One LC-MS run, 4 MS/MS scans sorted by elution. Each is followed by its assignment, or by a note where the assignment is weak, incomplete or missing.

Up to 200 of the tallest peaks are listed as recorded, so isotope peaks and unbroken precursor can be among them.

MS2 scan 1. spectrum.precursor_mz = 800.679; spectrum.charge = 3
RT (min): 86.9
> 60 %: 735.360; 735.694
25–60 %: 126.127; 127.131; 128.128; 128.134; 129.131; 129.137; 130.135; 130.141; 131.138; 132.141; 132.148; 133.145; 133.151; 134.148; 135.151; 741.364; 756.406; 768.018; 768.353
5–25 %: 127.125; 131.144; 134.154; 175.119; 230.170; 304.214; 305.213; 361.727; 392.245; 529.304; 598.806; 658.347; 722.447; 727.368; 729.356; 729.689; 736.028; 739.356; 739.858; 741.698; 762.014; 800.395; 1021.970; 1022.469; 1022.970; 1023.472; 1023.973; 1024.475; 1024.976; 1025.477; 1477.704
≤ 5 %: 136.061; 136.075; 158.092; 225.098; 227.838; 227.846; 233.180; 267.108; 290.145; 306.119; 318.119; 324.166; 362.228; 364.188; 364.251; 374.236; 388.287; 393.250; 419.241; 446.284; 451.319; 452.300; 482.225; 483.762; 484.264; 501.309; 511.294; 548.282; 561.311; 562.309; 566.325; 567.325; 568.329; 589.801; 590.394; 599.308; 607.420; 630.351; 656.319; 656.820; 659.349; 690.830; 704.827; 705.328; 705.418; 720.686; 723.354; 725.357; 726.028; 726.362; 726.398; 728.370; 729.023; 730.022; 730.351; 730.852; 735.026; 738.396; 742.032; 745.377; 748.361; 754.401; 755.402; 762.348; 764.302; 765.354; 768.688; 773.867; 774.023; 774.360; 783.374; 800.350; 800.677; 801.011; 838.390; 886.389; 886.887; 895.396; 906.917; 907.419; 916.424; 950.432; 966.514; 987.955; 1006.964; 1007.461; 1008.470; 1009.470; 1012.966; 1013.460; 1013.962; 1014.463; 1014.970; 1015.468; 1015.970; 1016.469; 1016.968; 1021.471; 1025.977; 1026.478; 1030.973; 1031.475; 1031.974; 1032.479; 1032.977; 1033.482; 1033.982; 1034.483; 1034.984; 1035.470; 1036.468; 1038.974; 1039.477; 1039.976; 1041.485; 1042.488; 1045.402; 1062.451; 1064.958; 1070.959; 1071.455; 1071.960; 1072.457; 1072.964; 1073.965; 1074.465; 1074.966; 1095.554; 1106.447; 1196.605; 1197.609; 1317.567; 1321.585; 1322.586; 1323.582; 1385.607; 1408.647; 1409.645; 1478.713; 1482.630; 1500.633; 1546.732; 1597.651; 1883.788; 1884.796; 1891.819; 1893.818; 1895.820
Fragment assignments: y1+ 451.319, y2+ 607.420, y2++ 304.214, y3+ 722.447, y3++ 361.727, y4++ 419.241, y5+ 966.514, y5++ 483.762, y6+ 1095.554, y6++ 548.282, y7+ 1196.605, y7++ 598.806, y8++ 656.319, b1+ 392.245, b2+ 529.304, b3+ 658.347, y2-NH3+ 590.394, y3-NH3+ 705.418, y7-H2O++ 589.801, y9-H3PO4++ 690.830, y10-H3PO4+ 1477.704, y10-H3PO4++ 739.356, b2-H2O+ 511.294, b4-H3PO4+ 727.368, b4-H3PO4++ 364.188, b7-H3PO4+ 1106.447, a1+ 364.251, a2+ 501.309, a3+ 630.351, precursor-H3PO4+++ 768.018, precursor+++ 800.677, whole tag 305.213, reporter 126.127, reporter 127.125, reporter 127.131, reporter 128.128, reporter 128.134, reporter 129.131, reporter 129.137, reporter 130.135, reporter 130.141, reporter 131.138, reporter 131.144, reporter 132.141, reporter 132.148, reporter 133.145, reporter 133.151, reporter 134.148, reporter 134.154, reporter 135.151, y3++ isotope 362.228, b1+ isotope 393.250, y5++ isotope 484.264, y7++ isotope 599.308, y8++ isotope 656.820, b3+ isotope 659.349, b4-H3PO4+ isotope 728.370, y10-H3PO4++ isotope 739.858, precursor-H3PO4+++ isotope 768.353, precursor-H3PO4+++ 2nd isotope 768.688, precursor+++ isotope 801.011, y7+ isotope 1197.609, y10-H3PO4+ isotope 1478.713
Peptide matches:
1. (tmtpro)-SHES(ph)PS(ph)DTEEDDRK(tmtpro), confident
Precursor neutral mass: 2399.015 Da; Order taken from the database: S4-S6

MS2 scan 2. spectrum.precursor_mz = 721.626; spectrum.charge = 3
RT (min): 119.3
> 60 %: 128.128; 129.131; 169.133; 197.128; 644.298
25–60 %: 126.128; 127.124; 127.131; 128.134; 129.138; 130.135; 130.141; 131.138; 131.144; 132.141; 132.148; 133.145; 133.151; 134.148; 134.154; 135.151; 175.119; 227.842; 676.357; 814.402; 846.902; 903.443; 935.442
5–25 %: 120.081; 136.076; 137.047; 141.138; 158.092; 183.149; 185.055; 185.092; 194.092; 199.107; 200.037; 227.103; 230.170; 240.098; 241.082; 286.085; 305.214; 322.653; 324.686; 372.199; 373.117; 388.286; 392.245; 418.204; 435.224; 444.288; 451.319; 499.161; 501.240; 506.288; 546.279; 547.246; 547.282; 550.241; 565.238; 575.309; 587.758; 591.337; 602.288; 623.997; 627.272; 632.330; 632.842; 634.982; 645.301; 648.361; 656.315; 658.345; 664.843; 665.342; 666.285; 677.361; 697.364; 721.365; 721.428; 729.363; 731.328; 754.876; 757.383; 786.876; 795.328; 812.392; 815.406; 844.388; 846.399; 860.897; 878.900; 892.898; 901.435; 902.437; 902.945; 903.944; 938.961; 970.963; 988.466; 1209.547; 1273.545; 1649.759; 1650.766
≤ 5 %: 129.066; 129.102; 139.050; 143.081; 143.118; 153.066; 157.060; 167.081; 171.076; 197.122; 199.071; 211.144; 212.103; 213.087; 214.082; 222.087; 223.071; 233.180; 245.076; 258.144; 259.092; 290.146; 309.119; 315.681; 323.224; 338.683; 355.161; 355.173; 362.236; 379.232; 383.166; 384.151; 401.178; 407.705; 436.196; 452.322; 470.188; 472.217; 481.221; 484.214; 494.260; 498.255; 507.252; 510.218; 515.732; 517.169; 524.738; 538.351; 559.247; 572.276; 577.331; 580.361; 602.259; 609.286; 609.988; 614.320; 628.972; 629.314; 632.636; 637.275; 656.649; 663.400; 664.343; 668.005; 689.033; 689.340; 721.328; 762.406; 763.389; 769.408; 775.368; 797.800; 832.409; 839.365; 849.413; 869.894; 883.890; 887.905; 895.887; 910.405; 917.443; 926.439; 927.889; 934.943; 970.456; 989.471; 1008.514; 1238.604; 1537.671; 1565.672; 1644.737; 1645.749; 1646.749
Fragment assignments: y1+ 175.119, y2+ 290.146, y3+ 418.204, y4+ 547.246, y5+ 644.298, y5++ 322.653, y6+ 757.383, y7+ 814.402, y7++ 407.705, y8+ 901.435, y9+ 988.466, b1+ 392.245, b2+ 506.288, y1-NH3+ 158.092, y3-NH3+ 401.178, y5-NH3+ 627.272, y9-H2O+ 970.456, y10-H2O++ 559.247, b3-H3PO4+ 575.309, b4-H3PO4+ 676.357, b5-H3PO4+ 763.389, int SGL 258.144, int PEQ 355.161, int PEQD 470.188, whole tag 305.214, reporter 126.128, reporter 127.124, reporter 127.131, reporter 128.128, reporter 128.134, reporter 129.131, reporter 129.138, reporter 130.135, reporter 130.141, reporter 131.138, reporter 131.144, reporter 132.141, reporter 132.148, reporter 133.145, reporter 133.151, reporter 134.148, reporter 134.154, reporter 135.151, y5+ isotope 645.301, b4-H3PO4+ isotope 677.361, y7+ isotope 815.406, y8+ isotope 902.437, y9+ isotope 989.471
Peptide matches:
1. (tmtpro)-SNS(ph)TSS(ph)M(ox)SSGLPEQDR, tentative
2. (tmtpro)-SNS(ph)TS(ph)SM(ox)SSGLPEQDR, doubtful
3. (tmtpro)-SNST(ph)SS(ph)M(ox)SSGLPEQDR, doubtful
4. (tmtpro)-SNST(ph)S(ph)SM(ox)SSGLPEQDR, doubtful
Precursor neutral mass: 2161.856 Da

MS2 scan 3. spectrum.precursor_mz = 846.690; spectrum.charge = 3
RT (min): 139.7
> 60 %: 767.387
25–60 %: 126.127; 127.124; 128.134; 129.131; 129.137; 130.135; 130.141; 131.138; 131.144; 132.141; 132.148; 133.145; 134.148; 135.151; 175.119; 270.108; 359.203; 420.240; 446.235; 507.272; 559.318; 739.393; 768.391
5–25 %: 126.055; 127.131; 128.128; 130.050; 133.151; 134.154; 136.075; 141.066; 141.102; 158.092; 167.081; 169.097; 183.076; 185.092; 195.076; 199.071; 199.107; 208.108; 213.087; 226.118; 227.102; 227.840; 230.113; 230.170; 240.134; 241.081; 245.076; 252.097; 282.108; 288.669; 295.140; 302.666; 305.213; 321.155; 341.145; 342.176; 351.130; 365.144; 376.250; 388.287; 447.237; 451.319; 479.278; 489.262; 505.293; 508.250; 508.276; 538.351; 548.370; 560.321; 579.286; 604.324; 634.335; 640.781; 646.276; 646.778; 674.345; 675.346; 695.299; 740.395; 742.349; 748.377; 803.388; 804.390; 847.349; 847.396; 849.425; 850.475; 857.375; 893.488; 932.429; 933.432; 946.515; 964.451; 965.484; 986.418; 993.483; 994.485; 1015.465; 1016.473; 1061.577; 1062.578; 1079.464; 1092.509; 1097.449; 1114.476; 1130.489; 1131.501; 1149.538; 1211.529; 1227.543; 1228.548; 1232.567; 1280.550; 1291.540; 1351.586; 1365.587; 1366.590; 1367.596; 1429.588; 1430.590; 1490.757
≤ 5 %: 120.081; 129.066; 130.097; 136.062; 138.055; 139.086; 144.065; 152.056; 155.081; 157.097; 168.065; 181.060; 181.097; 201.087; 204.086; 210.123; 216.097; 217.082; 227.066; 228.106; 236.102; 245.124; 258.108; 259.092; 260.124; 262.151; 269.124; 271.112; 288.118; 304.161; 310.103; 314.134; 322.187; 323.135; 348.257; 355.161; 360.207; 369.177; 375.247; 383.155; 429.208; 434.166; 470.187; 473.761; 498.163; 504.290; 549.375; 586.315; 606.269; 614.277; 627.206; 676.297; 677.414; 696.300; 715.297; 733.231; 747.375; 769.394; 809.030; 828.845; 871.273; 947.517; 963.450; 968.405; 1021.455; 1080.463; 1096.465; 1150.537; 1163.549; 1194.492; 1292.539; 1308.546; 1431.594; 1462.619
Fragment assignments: y1+ 175.119, y2+ 262.151, y3+ 359.203, y4+ 446.235, y5+ 559.318, y6+ 674.345, y7+ 803.388, y8+ 932.429, y9+ 1079.464, y10+ 1194.492, y11+ 1291.540, y11++ 646.276, b1+ 420.240, b2+ 507.272, b3+ 604.324, b4+ 767.387, b6+ 993.483, y1-NH3+ 158.092, y2-NH3+ 245.124, y3-NH3+ 342.176, y4-NH3+ 429.208, y9-CH4SO+ 1015.465, y10-CH4SO+ 1130.489, y11-CH4SO+ 1227.543, y11-CH4SO++ 614.277, b2-H2O+ 489.262, b3-H2O+ 586.315, b8-H3PO4+ 1149.538, a2+ 479.278, a4+ 739.393, a6+ 965.484, int PES 314.134, int PDM(ox)EED 733.231, imm(Y) 136.075, whole tag 305.213, reporter 126.127, reporter 127.124, reporter 127.131, reporter 128.128, reporter 128.134, reporter 129.131, reporter 129.137, reporter 130.135, reporter 130.141, reporter 131.138, reporter 131.144, reporter 132.141, reporter 132.148, reporter 133.145, reporter 133.151, reporter 134.148, reporter 134.154, reporter 135.151, y3+ isotope 360.207, y4+ isotope 447.237, b2+ isotope 508.276, y5+ isotope 560.321, y11++ isotope 646.778, y6+ isotope 675.346, a4+ isotope 740.395, b4+ isotope 768.391, b4+ 2nd isotope 769.394, y7+ isotope 804.390, y8+ isotope 933.432, b6+ isotope 994.485, y9-CH4SO+ isotope 1016.473, y9+ isotope 1080.463, y10-CH4SO+ isotope 1131.501, b8-H3PO4+ isotope 1150.537, y11-CH4SO+ isotope 1228.548, y11+ isotope 1292.539
Peptide matches:
1. (tmtpro)-DSPYPESS(ph)PDM(ox)EEDLSPSR, leaning
2. (tmtpro)-DSPYPES(ph)SPDM(ox)EEDLSPSR, doubtful
Precursor neutral mass: 2537.048 Da

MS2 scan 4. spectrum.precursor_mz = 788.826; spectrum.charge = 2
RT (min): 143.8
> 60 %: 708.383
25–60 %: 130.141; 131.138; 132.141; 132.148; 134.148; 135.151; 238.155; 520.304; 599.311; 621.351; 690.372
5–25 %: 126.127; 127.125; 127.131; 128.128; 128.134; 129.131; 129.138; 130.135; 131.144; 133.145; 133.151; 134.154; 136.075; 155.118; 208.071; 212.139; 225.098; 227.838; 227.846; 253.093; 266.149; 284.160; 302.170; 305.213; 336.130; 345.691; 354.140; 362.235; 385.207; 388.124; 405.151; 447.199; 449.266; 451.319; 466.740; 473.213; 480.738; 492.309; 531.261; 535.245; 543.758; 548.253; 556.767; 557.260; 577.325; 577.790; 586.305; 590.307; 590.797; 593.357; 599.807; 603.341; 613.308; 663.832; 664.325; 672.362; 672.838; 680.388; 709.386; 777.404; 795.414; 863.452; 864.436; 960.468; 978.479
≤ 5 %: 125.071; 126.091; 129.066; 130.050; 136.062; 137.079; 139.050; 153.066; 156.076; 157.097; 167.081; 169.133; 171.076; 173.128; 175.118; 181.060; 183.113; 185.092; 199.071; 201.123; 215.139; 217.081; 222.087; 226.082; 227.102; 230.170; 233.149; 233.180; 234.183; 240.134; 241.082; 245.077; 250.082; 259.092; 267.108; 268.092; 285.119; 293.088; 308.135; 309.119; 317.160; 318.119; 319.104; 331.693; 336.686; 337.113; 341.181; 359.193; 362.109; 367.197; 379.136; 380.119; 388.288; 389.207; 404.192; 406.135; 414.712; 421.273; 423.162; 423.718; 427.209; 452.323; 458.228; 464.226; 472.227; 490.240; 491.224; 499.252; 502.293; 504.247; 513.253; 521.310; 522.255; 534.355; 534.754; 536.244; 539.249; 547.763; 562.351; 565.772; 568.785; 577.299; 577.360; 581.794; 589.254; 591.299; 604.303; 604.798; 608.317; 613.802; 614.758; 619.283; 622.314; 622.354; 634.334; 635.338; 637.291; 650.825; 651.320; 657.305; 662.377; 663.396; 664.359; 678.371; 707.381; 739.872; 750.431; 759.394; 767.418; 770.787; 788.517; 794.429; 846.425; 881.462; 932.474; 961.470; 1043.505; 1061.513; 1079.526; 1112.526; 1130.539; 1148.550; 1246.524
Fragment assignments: y2+ 233.149, b1+ 362.235, b2+ 449.266, b3+ 520.304, b4+ 621.351, b5+ 708.383, b6+ 795.414, y2-H2O+ 215.139, y3-H3PO4+ 302.170, b3-H2O+ 502.293, b4-H2O+ 603.341, b5-H2O+ 690.372, b6-H2O+ 777.404, b7-H3PO4+ 864.436, b8-H3PO4+ 978.479, b9-H3PO4+ 1079.526, b10-H3PO4+ 1246.524, a2+ 421.273, a3+ 492.309, a4+ 593.357, a5+ 680.388, a6+ 767.418, whole tag 305.213, reporter 126.127, reporter 127.125, reporter 127.131, reporter 128.128, reporter 128.134, reporter 129.131, reporter 129.138, reporter 130.135, reporter 130.141, reporter 131.138, reporter 131.144, reporter 132.141, reporter 132.148, reporter 133.145, reporter 133.151, reporter 134.148, reporter 134.154, reporter 135.151, b3+ isotope 521.310, b4+ isotope 622.354, b5+ isotope 709.386
Peptide matches:
1. (tmtpro)-GSATSSS(ph)NTS(ph)LT, tentative
2. (tmtpro)-GSATSSS(ph)NTSLT(ph), doubtful
3. (tmtpro)-GSATSSS(ph)NT(ph)SLT, doubtful
Precursor neutral mass: 1575.637 Da

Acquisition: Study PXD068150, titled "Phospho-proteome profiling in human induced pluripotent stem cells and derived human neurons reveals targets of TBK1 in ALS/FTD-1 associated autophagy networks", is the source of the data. Sample source (organism): Homo sapiens. Recorded for this sample: method: TMTpro 18-plex, Orbitrap HCD MS2. Proteolysis was carried out with trypsin. Tandem mass spectra were obtained by HCD.